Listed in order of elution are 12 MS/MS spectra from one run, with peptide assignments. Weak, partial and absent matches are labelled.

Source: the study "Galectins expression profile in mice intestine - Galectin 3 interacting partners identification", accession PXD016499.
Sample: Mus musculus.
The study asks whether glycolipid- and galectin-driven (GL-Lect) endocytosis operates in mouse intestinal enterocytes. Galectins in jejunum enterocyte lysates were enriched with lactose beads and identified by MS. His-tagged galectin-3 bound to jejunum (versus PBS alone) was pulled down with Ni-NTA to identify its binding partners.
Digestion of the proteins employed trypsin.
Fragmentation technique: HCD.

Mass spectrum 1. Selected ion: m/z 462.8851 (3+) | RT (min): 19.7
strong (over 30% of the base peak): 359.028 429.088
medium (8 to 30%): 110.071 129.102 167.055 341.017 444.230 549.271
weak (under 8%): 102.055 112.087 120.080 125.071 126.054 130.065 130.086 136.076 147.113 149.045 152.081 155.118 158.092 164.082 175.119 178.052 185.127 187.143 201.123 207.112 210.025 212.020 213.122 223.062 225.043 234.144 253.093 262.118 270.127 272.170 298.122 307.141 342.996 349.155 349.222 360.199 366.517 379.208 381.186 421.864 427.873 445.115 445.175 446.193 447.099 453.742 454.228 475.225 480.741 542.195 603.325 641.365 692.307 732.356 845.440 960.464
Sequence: SW(+15.99)HDIEKDNAR
Conf.: 0.75
Close rivals: nothing close
Measured neutral mass: 1385.633 Da
Fragment ions: imm. E = 102.055, imm. H = 110.071, imm. R-NH3 = 112.087, y1-NH3 = 158.092, y1 = 175.119, a2 = 262.118, y3 = 360.199, y9 3+ = 366.517, y4 = 475.225, y8 2+ = 480.741, b4 = 542.195, y9 2+ = 549.271, y5 = 603.325, y6 = 732.356, y7 = 845.440, y8 = 960.464

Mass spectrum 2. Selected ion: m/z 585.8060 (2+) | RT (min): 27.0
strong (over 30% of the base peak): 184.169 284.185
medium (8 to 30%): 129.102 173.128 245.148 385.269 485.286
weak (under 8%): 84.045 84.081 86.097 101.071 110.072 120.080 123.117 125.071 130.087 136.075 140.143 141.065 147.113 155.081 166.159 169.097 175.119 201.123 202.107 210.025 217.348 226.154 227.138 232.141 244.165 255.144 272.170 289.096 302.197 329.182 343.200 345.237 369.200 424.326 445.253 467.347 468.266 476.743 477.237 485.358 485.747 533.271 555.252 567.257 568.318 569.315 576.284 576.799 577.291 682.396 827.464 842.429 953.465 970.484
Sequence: SIQC(+57.02)LTVH(+57.02)R
Conf.: 0.75
Close rivals: nothing close
Measured neutral mass: 1169.597 Da
Fragment ions: imm. Q-NH3 = 84.045, imm. L/I = 86.097, imm. Q = 101.071, imm. H = 110.072, a2 = 173.128, y1 = 175.119, b2 = 201.123, b3 = 329.182, y2 = 369.200, y3 = 468.266, y7-H2O 2+ = 476.743, y7-NH3 2+ = 477.237, y7 2+ = 485.747, y4 = 569.315, p-H2O 2+ = 576.799, p-NH3 2+ = 577.291, y5 = 682.396, y6 = 842.429, y7-NH3 = 953.465, y7 = 970.484

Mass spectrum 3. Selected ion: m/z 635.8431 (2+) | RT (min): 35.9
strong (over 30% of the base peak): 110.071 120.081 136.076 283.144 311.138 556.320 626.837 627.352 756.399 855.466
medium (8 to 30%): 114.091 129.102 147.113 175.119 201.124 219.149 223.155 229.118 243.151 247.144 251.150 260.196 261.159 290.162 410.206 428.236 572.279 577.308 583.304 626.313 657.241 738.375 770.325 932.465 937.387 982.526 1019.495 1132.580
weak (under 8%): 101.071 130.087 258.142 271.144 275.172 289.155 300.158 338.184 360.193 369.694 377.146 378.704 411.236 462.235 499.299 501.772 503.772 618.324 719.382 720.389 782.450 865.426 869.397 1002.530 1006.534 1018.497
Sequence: (+42.01)-VFAEHKEIQK
Conf.: 0.50
Close rivals: nothing close
Measured neutral mass: 1269.672 Da
Fragment ions: imm. Q = 101.071, imm. H = 110.071, a1 = 114.091, imm. F = 120.081, y1-H2O = 129.102, y1-NH3 = 130.087, y1 = 147.113, y2-NH3 = 258.142, a2 = 261.159, b2-H2O = 271.144, y2 = 275.172, b2 = 289.155, b3 = 360.193, p-H2O 2+ = 626.837, y6 = 782.450, b7-H2O = 865.426, y8 = 982.526

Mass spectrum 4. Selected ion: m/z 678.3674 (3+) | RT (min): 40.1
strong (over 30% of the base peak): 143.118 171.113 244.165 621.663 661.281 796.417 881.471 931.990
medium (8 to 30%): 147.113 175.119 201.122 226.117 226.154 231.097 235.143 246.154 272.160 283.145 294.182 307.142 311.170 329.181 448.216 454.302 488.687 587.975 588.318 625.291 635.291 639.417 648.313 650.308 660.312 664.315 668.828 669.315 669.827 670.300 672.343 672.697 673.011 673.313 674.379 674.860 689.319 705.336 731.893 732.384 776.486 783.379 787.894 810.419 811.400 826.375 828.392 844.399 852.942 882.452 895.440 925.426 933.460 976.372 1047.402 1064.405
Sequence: GITGIEDKE(+57.02)AWHGKPLPK
Conf.: 0.50
Close rivals: GITGIEDK(+57.02)EAWHGKPLPK (0.20)
Measured neutral mass: 2032.080 Da
Fragment ions, taking the likeliest candidate: a2 = 143.118, y1 = 147.113, b2 = 171.113, y2-H2O = 226.154, y2 = 244.165, b3 = 272.160, b4-H2O = 311.170, b4 = 329.181, y4 = 454.302, y16 3+ = 621.663, y6 = 639.417, y11 2+ = 674.379, b12-NH3 2+ = 689.319, y12 2+ = 731.893, y13-NH3 2+ = 787.894, y13 2+ = 796.417, y15 2+ = 881.471, y16 2+ = 931.990

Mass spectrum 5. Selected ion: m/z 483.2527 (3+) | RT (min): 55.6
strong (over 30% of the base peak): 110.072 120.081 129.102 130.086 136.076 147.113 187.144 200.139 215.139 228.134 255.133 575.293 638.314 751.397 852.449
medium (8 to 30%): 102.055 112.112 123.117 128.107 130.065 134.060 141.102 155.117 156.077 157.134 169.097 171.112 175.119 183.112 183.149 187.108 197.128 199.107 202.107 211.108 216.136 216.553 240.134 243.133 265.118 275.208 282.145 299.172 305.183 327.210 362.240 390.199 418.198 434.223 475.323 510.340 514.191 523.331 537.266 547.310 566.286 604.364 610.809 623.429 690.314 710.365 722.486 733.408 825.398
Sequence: NLAPTW(+31.99)EELSKK
Conf.: 0.85
Close rivals: nothing close
Calculated mass: 1446.7355 Da | Matched intensity: 37% | Measured neutral mass: 1446.736 Da
Fragment ions: imm. E = 102.055, y1-H2O = 129.102, y1-NH3 = 130.086, y1 = 147.113, a2 = 200.139, b2-NH3 = 211.108, b2 = 228.134, y2 = 275.208, b3-NH3 = 282.145, b3 = 299.172, y3 = 362.240, y4 = 475.323, y9-H2O 2+ = 566.286, y9 2+ = 575.293, y5 = 604.364, y10 2+ = 610.809, y6 = 733.408

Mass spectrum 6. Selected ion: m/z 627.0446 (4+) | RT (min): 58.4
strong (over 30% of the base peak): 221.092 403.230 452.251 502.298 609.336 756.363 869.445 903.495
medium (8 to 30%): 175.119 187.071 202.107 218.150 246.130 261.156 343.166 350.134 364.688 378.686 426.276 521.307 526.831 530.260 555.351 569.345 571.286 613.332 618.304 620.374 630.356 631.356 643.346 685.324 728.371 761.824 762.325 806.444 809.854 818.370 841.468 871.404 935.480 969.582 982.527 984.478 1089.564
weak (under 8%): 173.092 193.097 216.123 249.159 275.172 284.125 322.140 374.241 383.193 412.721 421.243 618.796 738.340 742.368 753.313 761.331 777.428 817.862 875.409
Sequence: TSRPENAIIYSNNEDFQVGQAK with an aluminium ion in place of three protons (+23.958 Da); the site is not settled
Conf.: 0.40
Close rivals: nothing close
Measured neutral mass: 2504.149 Da
Fragment ions: y2 = 218.150, b6 2+ = 343.166, b7 2+ = 378.686, y4 = 403.230, y5 = 502.298, b5 = 571.286, y6-NH3 = 613.332, y6 = 630.356, b6 = 685.324, a7 = 728.371, y13-H2O 2+ = 753.313, b7 = 756.363, y13 2+ = 762.325, y7 = 777.428, y14-H2O 2+ = 809.854, b8 = 869.445, y15 2+ = 875.409, b9 = 982.527

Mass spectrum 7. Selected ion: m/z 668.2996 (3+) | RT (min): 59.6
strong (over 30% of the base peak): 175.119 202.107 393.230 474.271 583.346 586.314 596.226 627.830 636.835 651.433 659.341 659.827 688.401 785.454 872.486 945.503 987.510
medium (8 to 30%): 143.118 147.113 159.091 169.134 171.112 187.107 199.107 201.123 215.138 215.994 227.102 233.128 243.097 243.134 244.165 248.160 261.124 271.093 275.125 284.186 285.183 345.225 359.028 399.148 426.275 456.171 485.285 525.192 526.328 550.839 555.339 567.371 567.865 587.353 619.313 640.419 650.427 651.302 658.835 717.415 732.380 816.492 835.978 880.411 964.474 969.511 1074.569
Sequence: (+26.02)-DEQGSAADSEDSPTIEAVR
Conf.: 0.85
Close rivals: nothing close
Calculated mass: 2001.8763 Da | Matched intensity: 32% | Measured neutral mass: 2001.877 Da
Fragment ions: y1 = 175.119, a2 = 243.097, b2 = 271.093, y3 = 345.225, y7 2+ = 393.230, b3 = 399.148, b4 = 456.171, y4 = 474.271, b5-H2O = 525.192, y5 = 587.353, b6-H2O = 596.226, y12-NH3 2+ = 651.302, y6 = 688.401, y7 = 785.454, y8 = 872.486, y9 = 987.510

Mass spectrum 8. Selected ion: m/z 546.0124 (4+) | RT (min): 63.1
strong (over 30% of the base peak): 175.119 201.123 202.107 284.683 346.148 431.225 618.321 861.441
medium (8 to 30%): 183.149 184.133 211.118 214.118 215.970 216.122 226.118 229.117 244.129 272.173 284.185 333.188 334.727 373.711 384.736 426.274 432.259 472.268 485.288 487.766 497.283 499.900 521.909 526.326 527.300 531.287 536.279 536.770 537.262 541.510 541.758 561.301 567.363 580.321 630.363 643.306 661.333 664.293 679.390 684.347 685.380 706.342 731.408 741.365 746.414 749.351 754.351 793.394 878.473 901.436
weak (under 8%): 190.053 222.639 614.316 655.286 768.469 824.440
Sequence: ARPFPDGLAEDIDKGEVSAR with a calcium ion in place of two protons (+37.947 Da); the site is not settled
Conf.: 0.90
Close rivals: nothing close
Measured neutral mass: 2180.020 Da
Fragment ions: y1 = 175.119, internal ID-CO = 201.123, b2-NH3 = 211.118, internal ID = 229.117, internal DK = 244.129, y3 = 333.188, y7 2+ = 373.711, y8 2+ = 431.225, y4 = 432.259, b4 = 472.268, y9 2+ = 487.766, y14 3+ = 499.900, b14 3+ = 521.909, p-H2O 4+ = 541.510, p-NH3 4+ = 541.758, y5 = 561.301, y6 = 618.321, y12-H2O 2+ = 655.286, y12 2+ = 664.293, b6 = 684.347, b7 = 741.365, y7 = 746.414, y14 2+ = 749.351, y8 = 861.441

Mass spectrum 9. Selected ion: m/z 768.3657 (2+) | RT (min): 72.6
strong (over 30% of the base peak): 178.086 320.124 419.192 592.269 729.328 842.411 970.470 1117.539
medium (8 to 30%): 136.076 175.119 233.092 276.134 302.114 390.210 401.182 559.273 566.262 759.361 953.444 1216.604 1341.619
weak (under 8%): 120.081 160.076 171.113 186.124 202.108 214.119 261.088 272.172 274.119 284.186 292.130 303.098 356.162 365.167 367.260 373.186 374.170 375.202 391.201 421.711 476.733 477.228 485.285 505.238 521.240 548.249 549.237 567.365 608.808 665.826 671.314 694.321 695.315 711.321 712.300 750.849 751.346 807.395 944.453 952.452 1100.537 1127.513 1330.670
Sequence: (+42.01)-YNVFQIHSDSQR
Conf.: 0.75
Close rivals: nothing close
Measured neutral mass: 1534.717 Da
Fragment ions: imm. F = 120.081, imm. Y = 136.076, y1 = 175.119, a1 = 178.086, internal NV-CO = 186.124, internal NV = 214.119, internal FQ = 276.134, a2 = 292.130, b2-H2O = 302.114, b2-NH3 = 303.098, b2 = 320.124, y6-H2O 2+ = 356.162, y6 2+ = 365.167, y3-NH3 = 373.186, internal VFQ = 375.202, y3 = 390.210, a3 = 391.201, b3-H2O = 401.182, b3 = 419.192, y7 2+ = 421.711, y8-H2O 2+ = 476.733, y8-NH3 2+ = 477.228, y4 = 505.238, b4-H2O = 548.249, b4-NH3 = 549.237, y9 2+ = 559.273, b4 = 566.262, y5 = 592.269, y10 2+ = 608.808, y11 2+ = 665.826, b5 = 694.321, y6-H2O = 711.321, y6-NH3 = 712.300, y6 = 729.328, p-H2O 2+ = 759.361, y7 = 842.411, y8-H2O = 952.452, y8-NH3 = 953.444, y8 = 970.470, y9 = 1117.539, y10 = 1216.604

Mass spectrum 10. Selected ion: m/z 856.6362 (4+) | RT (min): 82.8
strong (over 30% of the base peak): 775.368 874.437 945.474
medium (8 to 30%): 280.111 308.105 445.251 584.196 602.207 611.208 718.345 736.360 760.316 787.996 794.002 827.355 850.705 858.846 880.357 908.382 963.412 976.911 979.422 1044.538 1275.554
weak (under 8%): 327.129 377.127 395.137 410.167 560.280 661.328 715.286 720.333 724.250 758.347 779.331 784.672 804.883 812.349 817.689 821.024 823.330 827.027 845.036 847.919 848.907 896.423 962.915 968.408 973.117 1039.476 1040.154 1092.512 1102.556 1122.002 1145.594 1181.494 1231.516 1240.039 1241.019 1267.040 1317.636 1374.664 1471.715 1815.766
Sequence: C(+57.02)FSIDNPGYEPEVVAVHPGGDTVAVGGTDGNVR and a calcium ion in place of two protons (+37.947 Da), position not fixed by the fragments
Conf.: 0.90
Close rivals: nothing close
Measured neutral mass: 3422.516 Da
Fragment ions: a2 = 280.111, b2 = 308.105, internal DNP = 327.129, b3-H2O = 377.127, b3 = 395.137, y4 = 445.251, y5 = 560.280, y6 = 661.328, y7 = 718.345, y16 2+ = 736.360, y8-NH3 = 758.347, y8 = 775.368, y17 2+ = 804.883, y9 = 874.437, y27 3+ = 896.423, y10 = 945.474, b17-NH3 2+ = 968.408, b17 2+ = 976.911, y31 3+ = 1039.476, y11 = 1044.538, y12 = 1145.594, b22-H2O 2+ = 1181.494, b23-NH3 2+ = 1231.516, b23 2+ = 1240.039, b24-NH3 2+ = 1267.040, b24 2+ = 1275.554, y14 = 1317.636, y15 = 1374.664, y16 = 1471.715, b16 = 1815.766

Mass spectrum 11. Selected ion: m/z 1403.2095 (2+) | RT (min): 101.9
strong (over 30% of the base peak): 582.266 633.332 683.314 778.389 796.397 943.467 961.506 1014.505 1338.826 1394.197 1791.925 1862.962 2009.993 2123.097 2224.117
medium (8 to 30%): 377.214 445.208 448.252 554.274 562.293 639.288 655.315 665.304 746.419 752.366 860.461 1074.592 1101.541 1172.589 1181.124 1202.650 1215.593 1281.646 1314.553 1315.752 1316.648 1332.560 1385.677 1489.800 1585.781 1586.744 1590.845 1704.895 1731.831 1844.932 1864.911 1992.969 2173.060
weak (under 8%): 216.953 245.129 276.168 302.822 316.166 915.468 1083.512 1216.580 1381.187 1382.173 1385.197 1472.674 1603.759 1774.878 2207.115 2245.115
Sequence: (+26.02)-FAAEHTIFASNTSSLQITNIANATTR
Conf.: 0.90
Close rivals: nothing close
Calculated mass: 2804.4093 Da | Matched intensity: 77% | Measured neutral mass: 2804.404 Da
Fragment ions: b2 = 245.129, y2 = 276.168, b3 = 316.166, y3 = 377.214, b4 = 445.208, y4 = 448.252, a5 = 554.274, y5 = 562.293, b5 = 582.266, y6 = 633.332, b6-H2O = 665.304, b6 = 683.314, y7 = 746.419, b7-H2O = 778.389, b7 = 796.397, y8 = 860.461, a8 = 915.468, b8 = 943.467, y9 = 961.506, b9 = 1014.505, y10 = 1074.592, b10-H2O = 1083.512, b10 = 1101.541, y22-NH3 2+ = 1172.589, y22 2+ = 1181.124, y11 = 1202.650, b11 = 1215.593, y12 = 1315.752, b12 = 1316.648, p-H2O 2+ = 1394.197, b14-H2O = 1472.674, y14 = 1489.800, b15-H2O = 1585.781, b15-NH3 = 1586.744, y15 = 1590.845, b15 = 1603.759, y16 = 1704.895, b16 = 1731.831, y17-NH3 = 1774.878, y17 = 1791.925, b17 = 1844.932, y18 = 1862.962, y20 = 2123.097, b20 = 2173.060, y21-NH3 = 2207.115

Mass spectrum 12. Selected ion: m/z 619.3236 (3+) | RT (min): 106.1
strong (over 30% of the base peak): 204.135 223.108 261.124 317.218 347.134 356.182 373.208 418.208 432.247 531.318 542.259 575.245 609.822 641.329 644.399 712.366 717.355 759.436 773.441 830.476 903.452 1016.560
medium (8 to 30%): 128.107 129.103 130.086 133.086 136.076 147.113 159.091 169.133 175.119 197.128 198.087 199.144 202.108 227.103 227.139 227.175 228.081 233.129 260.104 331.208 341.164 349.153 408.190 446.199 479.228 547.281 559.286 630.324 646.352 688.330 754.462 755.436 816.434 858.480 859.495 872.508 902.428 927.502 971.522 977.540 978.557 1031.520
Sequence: (+42.01)-LAEWVAIQSVSAWPEK
Conf.: 0.90
Close rivals: nothing close
Calculated mass: 1854.9516 Da | Matched intensity: 32% | Measured neutral mass: 1854.949 Da
Fragment ions: a1 = 128.107, y1-H2O = 129.103, y1-NH3 = 130.086, y1 = 147.113, imm. W = 159.091, a2 = 199.144, b2 = 227.139, b3 = 356.182, y3 = 373.208, b4 = 542.259, y4 = 559.286, y5 = 630.324, b5 = 641.329, b6 = 712.366, y6 = 717.355, y7 = 816.434, y8 = 903.452, y9 = 1031.520